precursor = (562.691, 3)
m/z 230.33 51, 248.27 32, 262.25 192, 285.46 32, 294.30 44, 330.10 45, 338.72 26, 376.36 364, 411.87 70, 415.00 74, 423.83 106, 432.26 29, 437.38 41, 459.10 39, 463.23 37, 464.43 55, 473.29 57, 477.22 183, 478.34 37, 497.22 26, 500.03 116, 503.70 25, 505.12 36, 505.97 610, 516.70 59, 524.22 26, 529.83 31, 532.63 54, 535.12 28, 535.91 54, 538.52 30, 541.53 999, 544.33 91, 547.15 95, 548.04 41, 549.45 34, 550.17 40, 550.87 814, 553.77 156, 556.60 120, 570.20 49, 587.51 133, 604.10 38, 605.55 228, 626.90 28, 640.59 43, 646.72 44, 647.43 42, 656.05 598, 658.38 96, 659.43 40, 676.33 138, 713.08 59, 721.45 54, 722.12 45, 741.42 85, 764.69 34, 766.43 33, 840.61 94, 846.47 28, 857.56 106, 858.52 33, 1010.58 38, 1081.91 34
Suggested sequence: [TMT6plex]-ITPVTVK[Acetyl]AQTK[TMT6plex] - 0.99
Modified residues: a TMT 6/10/11-plex tag on the N-terminus, acetylation on K7 and a TMT 6/10/11-plex tag on K11; Matched intensity: 54%; Bonds covered: 7 of 10; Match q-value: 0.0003
Ion assignments: 541.53 is b8++ or b3, 505.97 is b7++, 656.05 is b10++, 376.36 is y1, 605.55 is y3 or b9++, 477.22 is y2, 676.33 is y4, 587.51 is y3-H2O, 423.83 is y5++, 658.38 is y4-H2O, 840.61 is b6, 741.42 is b5, 640.59 is b4, 1010.58 is b7, 478.34 is y2 isotope, 1081.91 is b8, 846.47 is y5

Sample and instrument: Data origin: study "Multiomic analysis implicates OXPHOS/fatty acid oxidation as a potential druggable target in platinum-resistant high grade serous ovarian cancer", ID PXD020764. The analysed material came from Homo sapiens. Experimental condition: material: cells; health: high grade serous ovarian cancer; extract: acetyl-lysine peptide enrichment (acetylome); multiplexed conditions: cell line pairs (platinum-sensitive and resistant), carboplatin 8 h, 24 h or vehicle, plus bridge channel. Cleaved with trypsin. Instrument: Orbitrap Fusion, CID. Expect fragment mass errors of up to 0.5 m/z.